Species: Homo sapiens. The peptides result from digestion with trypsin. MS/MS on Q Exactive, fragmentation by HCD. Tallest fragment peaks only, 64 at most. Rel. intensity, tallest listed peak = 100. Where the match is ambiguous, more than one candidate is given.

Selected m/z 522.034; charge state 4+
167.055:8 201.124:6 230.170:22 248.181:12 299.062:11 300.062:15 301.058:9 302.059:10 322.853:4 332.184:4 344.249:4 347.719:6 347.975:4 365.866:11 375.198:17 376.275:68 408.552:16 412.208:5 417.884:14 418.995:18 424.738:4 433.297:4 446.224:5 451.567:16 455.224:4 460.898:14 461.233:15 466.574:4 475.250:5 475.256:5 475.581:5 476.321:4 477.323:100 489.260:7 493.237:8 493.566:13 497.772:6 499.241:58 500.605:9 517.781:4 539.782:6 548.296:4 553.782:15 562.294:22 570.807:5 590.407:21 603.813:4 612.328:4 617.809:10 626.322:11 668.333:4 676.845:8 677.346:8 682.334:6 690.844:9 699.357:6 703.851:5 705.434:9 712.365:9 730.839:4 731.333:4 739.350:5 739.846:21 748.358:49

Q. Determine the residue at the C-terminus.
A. Lysine, i.e. K.

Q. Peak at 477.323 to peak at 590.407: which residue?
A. For a gap of 113.084, the match is leucine or isoleucine (L/I), with residue mass 113.084.

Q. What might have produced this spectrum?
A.
#1 (tmt)-RGHREEEQEDLTK(tmt) - almost certain

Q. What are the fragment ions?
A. 376.28 y1; 477.32 y2; 590.41 y3; 705.43 y4; 497.77 b6++; 332.18 b6+++; 562.29 b7++; 375.20 b7+++; 626.32 b8++; 417.88 b8+++; 690.84 b9++; 460.90 b9+++; 748.36 b10++; 499.24 b10+++; 424.74 b5-NH3++; 489.26 b6-NH3++; 553.78 b7-NH3++; 617.81 b8-NH3++; 682.33 b9-NH3++; 739.35 b10-H2O++; 739.85 b10-NH3++; 517.78 parent-NH3++++; 230.17 intact tag; 461.23 b9+++ isotope

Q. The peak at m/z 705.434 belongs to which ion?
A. m/z 705.434 is labelled y4, which refers to the last 4 residues (DLTK), charge 1+.